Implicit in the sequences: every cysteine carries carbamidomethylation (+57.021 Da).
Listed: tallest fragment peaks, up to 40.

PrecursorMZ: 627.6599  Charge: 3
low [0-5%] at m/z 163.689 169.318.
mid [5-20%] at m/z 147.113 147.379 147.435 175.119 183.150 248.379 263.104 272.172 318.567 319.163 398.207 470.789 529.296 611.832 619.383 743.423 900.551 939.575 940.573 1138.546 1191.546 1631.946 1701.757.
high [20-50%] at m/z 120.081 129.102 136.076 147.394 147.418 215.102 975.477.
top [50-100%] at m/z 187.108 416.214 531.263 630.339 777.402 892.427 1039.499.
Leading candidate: KPTFEVTDGYLTIPN[+0.9840]GK
Match confidence: 0.85
Not ruled out: another sequence or form - 0.15
Mods: deamidation on N15
Monoisotopic mass: 1879.9567 Da
Bonds covered: 7 of 16
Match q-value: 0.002
Protein match: Hemolin (LOC113500009, A0A7E5W7H7)
Location: 1162-1178
Order not fixed by the main ion series: K1-G9, N15-G16
Labelled peaks:
147.113 y1
319.163 y3
416.214 y4
529.296 y5
630.339 y6
743.423 y7
975.477 b9
1138.546 b10
129.102 y1-H2O
187.108 y2-NH3
531.263 y10-NH3(2+)
120.081 immonium F
136.076 immonium Y

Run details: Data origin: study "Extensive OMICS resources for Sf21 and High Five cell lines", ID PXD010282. The study covers Spodoptera frugiperda and Trichoplusia ni. The sample: strain: High Five; material: cells; extract: tryptic peptides, high pH reversed-phase prefractionated; method: MaxQuant Andromeda peak list, HCD FTMS. Digestion enzyme: trypsin. Note that fragments of known charge are reported as if singly charged.